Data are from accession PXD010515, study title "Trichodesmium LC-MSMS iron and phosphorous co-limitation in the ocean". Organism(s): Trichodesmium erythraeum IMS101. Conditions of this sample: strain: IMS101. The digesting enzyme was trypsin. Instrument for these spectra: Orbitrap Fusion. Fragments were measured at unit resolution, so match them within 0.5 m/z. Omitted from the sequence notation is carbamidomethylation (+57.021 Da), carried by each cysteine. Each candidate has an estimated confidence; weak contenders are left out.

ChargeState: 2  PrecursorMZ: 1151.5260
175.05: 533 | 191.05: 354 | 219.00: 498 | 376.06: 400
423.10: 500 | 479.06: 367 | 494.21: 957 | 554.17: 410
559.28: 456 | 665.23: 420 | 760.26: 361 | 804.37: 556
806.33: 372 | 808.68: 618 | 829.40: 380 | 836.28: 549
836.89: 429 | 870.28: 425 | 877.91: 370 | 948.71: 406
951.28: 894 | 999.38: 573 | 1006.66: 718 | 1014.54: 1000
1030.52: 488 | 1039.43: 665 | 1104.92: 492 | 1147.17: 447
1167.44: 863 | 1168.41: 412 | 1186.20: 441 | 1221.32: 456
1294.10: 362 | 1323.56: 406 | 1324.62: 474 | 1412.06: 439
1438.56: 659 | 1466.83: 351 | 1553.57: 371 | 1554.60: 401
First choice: AFLDSSQN[+0.9840]DGVESDATGIATFR (confidence 0.30); none of these (confidence 0.70)
Measured neutral mass: 2301.037 Da
Peak identities:
175.05 → y1
191.05 → a2
219.00 → b2
423.10 → y3
494.21 → y4
836.28 → y8
951.28 → y9 or a9
1167.44 → y11
1168.41 → y11 M+1
1323.56 → y13
1438.56 → y14
1553.57 → y15
1554.60 → y15 M+1